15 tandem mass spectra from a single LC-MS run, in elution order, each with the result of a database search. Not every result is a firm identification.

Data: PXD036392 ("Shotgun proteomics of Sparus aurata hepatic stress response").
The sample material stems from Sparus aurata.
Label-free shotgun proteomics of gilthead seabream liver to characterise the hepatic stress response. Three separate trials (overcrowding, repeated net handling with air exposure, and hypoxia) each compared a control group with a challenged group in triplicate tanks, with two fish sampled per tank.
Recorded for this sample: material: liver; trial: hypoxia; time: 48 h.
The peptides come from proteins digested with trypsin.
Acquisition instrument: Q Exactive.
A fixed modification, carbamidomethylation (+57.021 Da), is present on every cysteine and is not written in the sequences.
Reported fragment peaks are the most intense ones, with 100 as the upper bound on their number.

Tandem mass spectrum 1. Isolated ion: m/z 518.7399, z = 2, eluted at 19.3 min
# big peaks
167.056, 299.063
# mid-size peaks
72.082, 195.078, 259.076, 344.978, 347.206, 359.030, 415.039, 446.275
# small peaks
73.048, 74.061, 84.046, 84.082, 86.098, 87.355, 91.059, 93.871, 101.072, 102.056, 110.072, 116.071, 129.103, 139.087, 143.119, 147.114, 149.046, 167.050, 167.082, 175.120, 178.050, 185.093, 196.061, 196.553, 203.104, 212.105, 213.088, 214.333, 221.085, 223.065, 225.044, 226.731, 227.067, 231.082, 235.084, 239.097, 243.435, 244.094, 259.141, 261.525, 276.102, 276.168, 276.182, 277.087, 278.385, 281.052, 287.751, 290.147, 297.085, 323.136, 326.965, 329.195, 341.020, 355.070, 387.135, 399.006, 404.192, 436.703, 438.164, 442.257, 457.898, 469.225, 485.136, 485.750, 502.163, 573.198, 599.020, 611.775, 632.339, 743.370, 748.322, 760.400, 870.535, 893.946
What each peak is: y1 +R (175.120); y2 +T (276.168); y3 +A (347.206); y4 +V (446.275); y6 +DA (632.339); y7 +Q (760.400); b2 +EM[+15.9949] (277.087); y2-NH3 (259.141); y3-H2O (329.195); y7-NH3 (743.370); b2-CH4SO (213.088); b2-H2O (259.076); b3-H2O (387.135); b4-H2O (502.163); b5-H2O (573.198); a1 (102.056); immonium V (72.082); immonium T (74.061); immonium E-H2O (84.046); immonium Q (101.072)
Possible sequences:
1) EM[+15.9949]QDAVATR - 99%
Modifications: oxidation on M2 | Precursor error: -0.3 ppm

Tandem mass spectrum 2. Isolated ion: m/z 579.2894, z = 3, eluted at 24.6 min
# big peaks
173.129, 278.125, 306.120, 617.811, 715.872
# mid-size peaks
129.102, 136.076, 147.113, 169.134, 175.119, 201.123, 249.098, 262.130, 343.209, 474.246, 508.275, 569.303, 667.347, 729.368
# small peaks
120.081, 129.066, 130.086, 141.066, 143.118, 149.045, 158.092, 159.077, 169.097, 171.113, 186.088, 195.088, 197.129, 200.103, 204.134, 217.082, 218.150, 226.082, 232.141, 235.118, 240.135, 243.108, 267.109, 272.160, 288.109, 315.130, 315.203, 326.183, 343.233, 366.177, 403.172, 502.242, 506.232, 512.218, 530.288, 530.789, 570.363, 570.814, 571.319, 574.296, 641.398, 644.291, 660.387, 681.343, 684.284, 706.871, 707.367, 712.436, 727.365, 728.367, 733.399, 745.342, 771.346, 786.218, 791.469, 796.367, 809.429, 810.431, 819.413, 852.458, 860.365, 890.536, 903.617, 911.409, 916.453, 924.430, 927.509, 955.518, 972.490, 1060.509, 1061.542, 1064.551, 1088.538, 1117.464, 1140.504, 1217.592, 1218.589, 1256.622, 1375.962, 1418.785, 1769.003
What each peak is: y1 +R (175.119); y3 +PA (343.209); y5 +PE (569.303); y10²⁺ (574.296); y11²⁺ +S (617.811); y12²⁺ +V (667.347); y13²⁺ +P (715.872); b3 +[-17.0265]-QGH (306.120); b4 +P (403.172); b5 +V (502.242); b10²⁺ (506.232); y1-NH3 (158.092); y3-NH3 (326.183); y7-NH3 (809.429); y8-NH3 (972.490); y11-NH3 (1217.592); y13-H2O²⁺ (706.871); y13-NH3²⁺ (707.367); b3-H2O (288.109); b5-NH3²⁺ (243.108); a2 (141.066); a3 (278.125); a5 (474.246); internal GT (159.077); internal PA (169.097); internal PV-CO (169.134); internal GH (195.088); internal PV (197.129); internal HP (235.118); immonium Y (136.076); y7-NH3 M+1 (810.431); y11-NH3 M+1 (1218.589)
Possible sequences:
1) [-17.0265]-QGHPVSGTYTRPEPAR - 99%
Modifications: cyclisation to pyroglutamate on the N-terminus | Precursor error: +1.5 ppm

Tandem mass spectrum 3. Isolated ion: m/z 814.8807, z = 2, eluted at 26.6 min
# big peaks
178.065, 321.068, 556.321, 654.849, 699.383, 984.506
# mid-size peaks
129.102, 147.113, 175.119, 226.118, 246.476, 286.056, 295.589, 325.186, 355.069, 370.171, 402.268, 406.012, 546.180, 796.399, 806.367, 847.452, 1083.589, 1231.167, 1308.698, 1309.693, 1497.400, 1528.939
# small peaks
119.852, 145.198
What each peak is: y1 +K (147.113); y8 (847.452); y9 +H (984.506); y10 +V (1083.589); y12 +PQ (1308.698); y12²⁺ (654.849); b2 +CC (321.068); b4 +PQ (546.180); y1-H2O (129.102); precursor-NH3²⁺ (806.367); internal PQV (325.186); y12 M+1 (1309.693)
Possible sequences:
1) CCPQVHGVTNDTIK - 90%
Modifications: only the fixed ones | Precursor error: +1.3 ppm

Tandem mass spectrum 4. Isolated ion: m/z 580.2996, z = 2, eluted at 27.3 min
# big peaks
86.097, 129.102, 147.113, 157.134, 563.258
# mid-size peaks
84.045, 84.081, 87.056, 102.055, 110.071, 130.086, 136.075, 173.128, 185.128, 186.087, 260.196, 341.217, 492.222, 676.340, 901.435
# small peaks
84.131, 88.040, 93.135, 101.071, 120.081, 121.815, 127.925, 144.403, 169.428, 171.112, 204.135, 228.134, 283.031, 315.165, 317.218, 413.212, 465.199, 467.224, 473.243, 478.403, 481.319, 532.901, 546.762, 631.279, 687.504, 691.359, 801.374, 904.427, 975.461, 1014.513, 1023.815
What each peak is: y1 +K (147.113); y2 +G (204.135); y4 +CQ (492.222); y5 +A (563.258); y6 +L (676.340); y8 +NN (904.427); y9 +A (975.461); b2 +AL (185.128); y1-H2O (129.102); y1-NH3 (130.086); y3-NH3 (315.165); b5-NH3 (467.224); a2 (157.134); internal AN (186.087); internal NL (228.134); internal LANN (413.212); immonium Q-NH3 (84.045); immonium K-NH3 (84.081); immonium L/I (86.097); immonium N (87.056); immonium Q (101.071)
Possible sequences:
1) ALANNLACQGK - 99%
Modifications: only the fixed ones | Precursor error: +2.7 ppm

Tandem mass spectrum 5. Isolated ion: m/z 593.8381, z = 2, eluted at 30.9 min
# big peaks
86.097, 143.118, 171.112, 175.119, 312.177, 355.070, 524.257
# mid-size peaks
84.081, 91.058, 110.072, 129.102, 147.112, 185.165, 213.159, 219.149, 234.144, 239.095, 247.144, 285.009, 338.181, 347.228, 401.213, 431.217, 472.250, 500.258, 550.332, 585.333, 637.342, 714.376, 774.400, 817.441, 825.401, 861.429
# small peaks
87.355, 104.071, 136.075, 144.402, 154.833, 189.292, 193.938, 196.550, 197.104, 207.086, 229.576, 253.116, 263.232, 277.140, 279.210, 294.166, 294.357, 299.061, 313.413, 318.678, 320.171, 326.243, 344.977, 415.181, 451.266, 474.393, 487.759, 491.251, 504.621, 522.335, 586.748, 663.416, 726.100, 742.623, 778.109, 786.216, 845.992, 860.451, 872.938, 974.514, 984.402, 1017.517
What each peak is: y1 +R (175.119); y2 +H (312.177); y4 +PD (524.257); y5 +L (637.342); y6 +H (774.400); y7 +S (861.429); y7²⁺ (431.217); y8 +I (974.514); y8²⁺ (487.759); b2 +VL (213.159); b3 +I (326.243); b5 +SH (550.332); b6 +L (663.416); y2-H2O (294.166); a2 (185.165); a5 (522.335); internal ISH-H2O (320.171); internal ISH (338.181); internal LISH (451.266); immonium L/I (86.097); immonium H (110.072)
Possible sequences:
1) VLISHLPDHR - 99%
Modifications: none | Precursor error: -0.2 ppm

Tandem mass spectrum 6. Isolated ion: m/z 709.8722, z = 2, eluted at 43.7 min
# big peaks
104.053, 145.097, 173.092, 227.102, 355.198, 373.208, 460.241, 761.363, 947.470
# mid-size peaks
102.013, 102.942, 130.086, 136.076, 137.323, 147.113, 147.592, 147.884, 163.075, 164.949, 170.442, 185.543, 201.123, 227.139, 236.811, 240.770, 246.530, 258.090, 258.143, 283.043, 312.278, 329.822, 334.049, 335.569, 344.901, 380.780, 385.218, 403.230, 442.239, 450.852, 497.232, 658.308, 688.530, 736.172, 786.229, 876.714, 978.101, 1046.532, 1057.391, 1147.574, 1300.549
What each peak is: y1 +K (147.113); y4 +SPE (460.241); y7 +TEA (761.363); y9 +SV (947.470); y11 +TV (1147.574); b2 +TA (173.092); b4 +VT (373.208); b11 (1046.532); y1-NH3 (130.086); y2-H2O (258.143); b4-H2O (355.198); a2 (145.097); internal VT (201.123); internal PE (227.102)
Possible sequences:
1) TAVTVSVTEASPEK - 99%
Modifications: none | Precursor error: -0.1 ppm

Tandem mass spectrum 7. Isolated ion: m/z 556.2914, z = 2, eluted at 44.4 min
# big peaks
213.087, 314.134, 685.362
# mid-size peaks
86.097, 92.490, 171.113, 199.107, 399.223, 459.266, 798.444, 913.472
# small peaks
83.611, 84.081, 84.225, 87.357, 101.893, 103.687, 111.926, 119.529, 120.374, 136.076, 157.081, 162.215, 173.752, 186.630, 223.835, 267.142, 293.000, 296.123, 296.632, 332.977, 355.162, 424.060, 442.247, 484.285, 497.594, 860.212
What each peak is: y5 (685.362); y6 +I (798.444); b3 +SPE (314.134); b3-H2O (296.123); immonium L/I (86.097); immonium Y (136.076)
Possible sequences:
1) SPEIYLAYR - 80%
2) other - 20%

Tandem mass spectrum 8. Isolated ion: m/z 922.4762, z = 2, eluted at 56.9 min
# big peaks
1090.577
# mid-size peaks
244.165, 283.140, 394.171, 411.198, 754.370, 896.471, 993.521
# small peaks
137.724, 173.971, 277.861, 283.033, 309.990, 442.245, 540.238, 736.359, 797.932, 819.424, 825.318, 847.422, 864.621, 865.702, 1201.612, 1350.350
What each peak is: y2 +PK (244.165); y8 (896.471); y9 +P (993.521); y10 +P (1090.577); b7 (754.370); y11-NH3 (1201.612); b7-H2O (736.359); internal PGQ (283.140); internal PGQQ (411.198)
Possible sequences:
1) LTEPGQQPPPPESEIPK - 90%
Modifications: none | Precursor error: +0.8 ppm

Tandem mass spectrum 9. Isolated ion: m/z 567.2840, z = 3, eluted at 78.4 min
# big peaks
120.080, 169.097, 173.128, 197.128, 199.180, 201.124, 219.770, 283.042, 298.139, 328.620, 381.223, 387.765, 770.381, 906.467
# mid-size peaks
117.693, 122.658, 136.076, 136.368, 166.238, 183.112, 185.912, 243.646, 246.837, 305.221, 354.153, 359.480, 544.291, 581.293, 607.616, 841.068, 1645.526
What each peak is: y3 +PHK (381.223); y4 +Y (544.291); y6 +PE (770.381); b2 +SL (201.124); b2-H2O (183.112); a2 (173.128); internal PAE (298.139); immonium Y (136.076)
Possible sequences:
1) SLPAEITSMPEYPHK - 90%
Modifications: none | Precursor error: +0.9 ppm

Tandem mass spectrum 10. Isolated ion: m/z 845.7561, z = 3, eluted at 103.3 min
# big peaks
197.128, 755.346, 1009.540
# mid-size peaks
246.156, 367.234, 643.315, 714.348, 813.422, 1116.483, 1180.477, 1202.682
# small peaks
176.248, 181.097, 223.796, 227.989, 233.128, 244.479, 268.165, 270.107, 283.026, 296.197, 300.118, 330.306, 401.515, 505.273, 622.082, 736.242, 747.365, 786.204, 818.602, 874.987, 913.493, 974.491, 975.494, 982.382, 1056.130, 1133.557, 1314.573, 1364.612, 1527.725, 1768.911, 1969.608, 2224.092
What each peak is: y2 +AR (246.156); y3²⁺ +D (181.097); y6 +PAN (643.315); y7 +A (714.348); y8 +V (813.422); y10 +PV (1009.540); y10²⁺ (505.273); b6 (755.346); b11 (1314.573); internal VP (197.128); internal VAP (268.165); internal VPV (296.197); internal PDS (300.118); internal PVVA (367.234)
Possible sequences:
1) FNDQHIPDSPYLVPVVAPANDAR - 90%
Modifications: none | Precursor error: -3.5 ppm

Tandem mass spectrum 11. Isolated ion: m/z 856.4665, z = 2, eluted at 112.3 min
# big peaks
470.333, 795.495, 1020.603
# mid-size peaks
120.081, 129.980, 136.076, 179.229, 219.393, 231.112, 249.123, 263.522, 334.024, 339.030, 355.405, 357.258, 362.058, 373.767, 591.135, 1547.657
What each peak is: y4 (470.333); y7 +PID (795.495); y9 +PQ (1020.603); b2 +FT (249.123); b2-H2O (231.112); immonium F (120.081)
Possible sequences:
1) FTISDQPQPIDPLLK - 90%
Modifications: none | Precursor error: -0.5 ppm

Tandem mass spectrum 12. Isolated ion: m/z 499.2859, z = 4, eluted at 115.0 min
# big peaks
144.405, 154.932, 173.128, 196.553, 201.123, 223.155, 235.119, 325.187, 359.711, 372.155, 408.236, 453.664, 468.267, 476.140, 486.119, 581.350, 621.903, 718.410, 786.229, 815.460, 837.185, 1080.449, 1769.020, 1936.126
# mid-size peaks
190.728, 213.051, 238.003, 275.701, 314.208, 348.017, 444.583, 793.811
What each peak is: y4 (468.267); y5 +I (581.350); y6 +H (718.410); y6²⁺ (359.711); y7 +P (815.460); y7²⁺ (408.236); b2 +SL (201.123); b3 +L (314.208); a2 (173.128); internal PLN (325.187)
Possible sequences:
1) SLLAPLNLEIDPHIHGVR - 90%
Modifications: none | Precursor error: +1.8 ppm

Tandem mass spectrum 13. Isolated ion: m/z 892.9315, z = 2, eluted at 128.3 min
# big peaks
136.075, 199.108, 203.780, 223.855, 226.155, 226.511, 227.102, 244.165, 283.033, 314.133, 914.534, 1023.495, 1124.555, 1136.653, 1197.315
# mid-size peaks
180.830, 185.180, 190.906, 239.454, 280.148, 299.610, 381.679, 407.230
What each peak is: y2 +PK (244.165); y3 +Y (407.230); y8 (1023.495); y9 +T (1124.555); y2-H2O (226.155); internal PES (314.133); immonium Y (136.075)
Possible sequences:
1) LPESYATWMGEIYPK - 90%
Modifications: none | Precursor error: -0.4 ppm

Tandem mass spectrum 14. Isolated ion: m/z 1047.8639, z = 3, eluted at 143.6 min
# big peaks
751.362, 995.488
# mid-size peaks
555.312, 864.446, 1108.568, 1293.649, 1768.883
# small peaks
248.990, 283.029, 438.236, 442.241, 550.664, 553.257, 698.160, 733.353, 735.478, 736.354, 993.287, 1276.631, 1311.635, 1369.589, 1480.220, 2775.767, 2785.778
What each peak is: y5 (553.257); y7 +PT (751.362); y8 +I (864.446); y9 +M (995.488); y10 +I (1108.568); y12 +GQ (1293.649); y7-H2O (733.353); y12-NH3 (1276.631); b6-H2O (555.312)
Possible sequences:
1) LASTTVTLTNENSFQQLGQIMIPTGDFSK - 60%
2) other - 40%

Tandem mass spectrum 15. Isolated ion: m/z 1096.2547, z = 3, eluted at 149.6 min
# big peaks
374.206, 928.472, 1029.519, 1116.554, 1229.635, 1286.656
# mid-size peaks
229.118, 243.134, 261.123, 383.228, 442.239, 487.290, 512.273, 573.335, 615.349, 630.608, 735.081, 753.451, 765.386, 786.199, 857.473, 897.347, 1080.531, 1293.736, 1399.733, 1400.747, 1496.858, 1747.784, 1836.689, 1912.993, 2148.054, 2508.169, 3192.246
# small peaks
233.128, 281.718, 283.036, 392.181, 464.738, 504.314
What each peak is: y5 (573.335); y8 +PEE (928.472); y8²⁺ (464.738); y9 +T (1029.519); y10 +S (1116.554); y11 +I (1229.635); y12 +G (1286.656); y13 +L (1399.733); b2 +DI (229.118); b3 +Y (392.181); b6 +PYL (765.386); y4-H2O (442.239); internal YP-CO (233.128); internal EL (243.134); internal YP (261.123); internal IYP (374.206); internal PTLA (383.228); internal PYLI (487.290); internal PTLAE (512.273); internal PYLIQ (615.349)
Possible sequences:
1) DIYPYLIQELKPTLAELGISTPEELGIDR - 90%
Modifications: none | Precursor error: +1.2 ppm